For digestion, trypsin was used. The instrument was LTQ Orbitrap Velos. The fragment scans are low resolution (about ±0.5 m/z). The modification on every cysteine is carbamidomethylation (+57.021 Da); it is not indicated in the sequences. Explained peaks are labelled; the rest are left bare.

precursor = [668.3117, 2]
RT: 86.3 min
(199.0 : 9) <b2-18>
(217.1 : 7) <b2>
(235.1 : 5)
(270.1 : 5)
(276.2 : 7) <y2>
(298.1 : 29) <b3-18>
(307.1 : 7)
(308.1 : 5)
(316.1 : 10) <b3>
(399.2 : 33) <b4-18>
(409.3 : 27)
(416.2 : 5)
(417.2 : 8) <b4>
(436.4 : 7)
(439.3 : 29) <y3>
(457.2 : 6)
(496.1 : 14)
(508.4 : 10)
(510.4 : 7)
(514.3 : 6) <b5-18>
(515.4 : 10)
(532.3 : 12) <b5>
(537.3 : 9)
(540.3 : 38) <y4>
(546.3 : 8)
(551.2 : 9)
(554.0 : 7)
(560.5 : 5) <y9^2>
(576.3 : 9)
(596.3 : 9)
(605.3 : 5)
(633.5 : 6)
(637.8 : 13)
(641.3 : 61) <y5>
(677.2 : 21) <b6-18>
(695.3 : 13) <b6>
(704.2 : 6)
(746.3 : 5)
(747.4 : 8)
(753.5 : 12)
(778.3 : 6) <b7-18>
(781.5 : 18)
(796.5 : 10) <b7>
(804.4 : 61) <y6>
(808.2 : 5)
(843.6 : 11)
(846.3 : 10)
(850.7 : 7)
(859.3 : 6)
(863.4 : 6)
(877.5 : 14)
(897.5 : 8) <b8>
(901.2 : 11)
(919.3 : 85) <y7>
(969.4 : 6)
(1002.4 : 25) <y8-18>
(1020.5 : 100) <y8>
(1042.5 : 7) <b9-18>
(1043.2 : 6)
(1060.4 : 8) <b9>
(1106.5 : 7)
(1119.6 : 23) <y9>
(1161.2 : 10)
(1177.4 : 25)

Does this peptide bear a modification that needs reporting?
None.

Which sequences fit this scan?
DTVTDYTTYTR (0.99)